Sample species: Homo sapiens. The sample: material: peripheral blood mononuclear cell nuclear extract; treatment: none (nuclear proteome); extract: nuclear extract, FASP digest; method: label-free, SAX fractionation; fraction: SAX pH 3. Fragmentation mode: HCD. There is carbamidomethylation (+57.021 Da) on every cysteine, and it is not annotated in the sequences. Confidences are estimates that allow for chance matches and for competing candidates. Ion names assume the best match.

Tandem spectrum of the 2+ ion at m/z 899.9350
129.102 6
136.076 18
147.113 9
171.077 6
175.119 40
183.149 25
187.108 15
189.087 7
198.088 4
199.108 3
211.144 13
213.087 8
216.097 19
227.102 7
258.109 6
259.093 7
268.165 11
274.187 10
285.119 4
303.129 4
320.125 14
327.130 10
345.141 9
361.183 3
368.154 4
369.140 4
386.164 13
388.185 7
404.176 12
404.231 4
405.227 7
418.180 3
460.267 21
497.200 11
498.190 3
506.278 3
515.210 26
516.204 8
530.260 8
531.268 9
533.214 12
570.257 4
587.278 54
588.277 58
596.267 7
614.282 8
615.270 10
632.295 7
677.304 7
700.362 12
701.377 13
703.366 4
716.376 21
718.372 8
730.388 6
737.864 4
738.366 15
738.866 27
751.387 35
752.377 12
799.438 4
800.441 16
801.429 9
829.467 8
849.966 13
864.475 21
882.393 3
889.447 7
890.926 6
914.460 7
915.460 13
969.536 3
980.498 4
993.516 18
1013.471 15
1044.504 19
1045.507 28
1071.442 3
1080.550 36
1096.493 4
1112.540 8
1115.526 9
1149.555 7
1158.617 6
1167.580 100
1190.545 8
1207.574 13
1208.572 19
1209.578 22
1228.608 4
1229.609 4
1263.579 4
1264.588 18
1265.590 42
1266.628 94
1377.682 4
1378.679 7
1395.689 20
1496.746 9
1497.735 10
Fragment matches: 175.119 y1, 274.187 y2, 460.267 y3, 751.387 y5, 864.475 y6, 993.516 y7, 1080.550 y8, 1167.580 y9, 1395.689 y11, 1496.746 y12, 189.087 b2, 303.129 b3, 404.176 b4, 533.214 b5, 632.295 b6, 1149.555 y9-H2O, 1377.682 y11-H2O, 1378.679 y11-NH3, 171.077 b2-H2O, 285.119 b3-H2O, 386.164 b4-H2O, 515.210 b5-H2O, 614.282 b6-H2O, 615.270 b6-NH3, 890.926 precursor-H2O++, 187.108 int. VS, 198.088 int. TN-H2O, 216.097 int. TN, 327.130 int. NTE-H2O, 345.141 int. NTE, 136.076 immonium Y
Proposed sequence: STNTEVSSEIYQWVR
Confidence: 0.99
PTMs: none; Monoisotopic mass: 1797.8533 Da; Bonds covered: 12 of 14; From protein: DNA-binding protein SATB1 (SATB1, Q01826); Taxon: Homo sapiens; Observed mass: 1797.855 Da; Residues whose order the peaks leave open: S1-T2, Y11-Q12